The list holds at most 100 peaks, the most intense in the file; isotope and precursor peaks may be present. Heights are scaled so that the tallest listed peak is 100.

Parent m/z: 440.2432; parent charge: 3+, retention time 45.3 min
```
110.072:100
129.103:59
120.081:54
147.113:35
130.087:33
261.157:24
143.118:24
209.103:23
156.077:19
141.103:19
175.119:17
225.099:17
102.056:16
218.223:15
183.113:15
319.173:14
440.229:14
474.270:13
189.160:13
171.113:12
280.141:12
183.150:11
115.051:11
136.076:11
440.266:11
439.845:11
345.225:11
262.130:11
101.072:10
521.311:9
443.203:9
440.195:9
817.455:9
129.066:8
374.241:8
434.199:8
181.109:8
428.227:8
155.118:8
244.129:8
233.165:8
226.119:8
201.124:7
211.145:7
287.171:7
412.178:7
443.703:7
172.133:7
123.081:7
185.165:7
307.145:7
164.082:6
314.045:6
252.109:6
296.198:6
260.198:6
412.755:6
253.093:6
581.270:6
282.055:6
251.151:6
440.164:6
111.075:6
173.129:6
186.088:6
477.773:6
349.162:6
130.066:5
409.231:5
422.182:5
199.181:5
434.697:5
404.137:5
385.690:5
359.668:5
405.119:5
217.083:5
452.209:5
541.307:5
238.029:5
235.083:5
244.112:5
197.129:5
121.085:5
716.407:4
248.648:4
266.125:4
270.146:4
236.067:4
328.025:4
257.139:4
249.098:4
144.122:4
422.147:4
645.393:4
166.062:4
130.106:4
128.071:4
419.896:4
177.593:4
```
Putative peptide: K(gg)QGLEQFINK
ID confidence: secure, 99%
Precursor error: +2.8 ppm | Protein match: Sorting nexin-3 (SNX3, O60493) | Observed mass: 1317.708 Da
Identified fragments: 129.10: y(1)-H2O+ | 120.08: imm F | 147.11: y(1)+ | 130.09: y(1)-NH3+ | 261.16: y(2)+ | 102.06: imm E | 101.07: imm Q | 521.31: y(4)+ | 374.24: y(3)+ | 428.23: b(3)+ | 244.13: y(2)-NH3+ | 541.31: b(4)+ | 121.09: imm F M+1 | 130.11: y(1)-H2O+ M+1 | 177.59: b(2)-NH3++

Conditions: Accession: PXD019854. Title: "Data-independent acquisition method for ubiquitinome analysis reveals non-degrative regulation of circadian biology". The sample was sourced from Homo sapiens. Recorded for this sample: strain: U2OS; material: cells; treatment: MG132 (proteasome inhibitor); dose: 10 µM; time: 4 h; medium: DMEM with 10% fetal bovine serum; extract: diGly (K-ε-GG) antibody enrichment; fraction: pool P2. The protease here was trypsin. Recorded with HCD fragmentation (instrument: Q Exactive).